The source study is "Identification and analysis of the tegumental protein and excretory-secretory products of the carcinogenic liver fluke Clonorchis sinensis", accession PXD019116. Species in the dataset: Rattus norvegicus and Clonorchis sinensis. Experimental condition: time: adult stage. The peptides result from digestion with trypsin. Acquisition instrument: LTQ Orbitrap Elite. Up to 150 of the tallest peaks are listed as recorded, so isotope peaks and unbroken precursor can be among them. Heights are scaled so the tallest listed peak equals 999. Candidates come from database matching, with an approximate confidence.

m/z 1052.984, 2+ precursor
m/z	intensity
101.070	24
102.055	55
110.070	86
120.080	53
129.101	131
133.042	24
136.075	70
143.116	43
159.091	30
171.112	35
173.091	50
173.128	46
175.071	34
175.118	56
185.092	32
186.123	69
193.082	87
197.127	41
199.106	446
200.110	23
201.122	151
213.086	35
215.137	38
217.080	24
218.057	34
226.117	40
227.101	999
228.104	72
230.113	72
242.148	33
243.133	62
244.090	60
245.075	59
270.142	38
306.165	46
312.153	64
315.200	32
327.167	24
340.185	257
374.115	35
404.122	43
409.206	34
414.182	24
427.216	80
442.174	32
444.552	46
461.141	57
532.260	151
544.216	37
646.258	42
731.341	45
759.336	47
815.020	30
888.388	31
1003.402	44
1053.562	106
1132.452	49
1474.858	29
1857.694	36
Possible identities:
1. GKNEC[+57.0215]GIEDEVTAGLPELSS (good)
Modified residues: carbamidomethylation on C5
Chemical formula: C86H141N23O36S
Explained intensity: 15%
Bond coverage: 9 of 19
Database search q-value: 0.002
Measured neutral mass: 2103.953 Da
Cleavage: one end was not made by the enzyme
Fragment annotation: 193.082 y2; 306.165 y3; 532.260 y5; 186.123 b2; 646.258 b6; 759.336 b7; 888.388 b8; 1003.402 b9; 1132.452 b10; 175.071 y2-H2O; 102.055 immonium E; 133.042 immonium C(cam)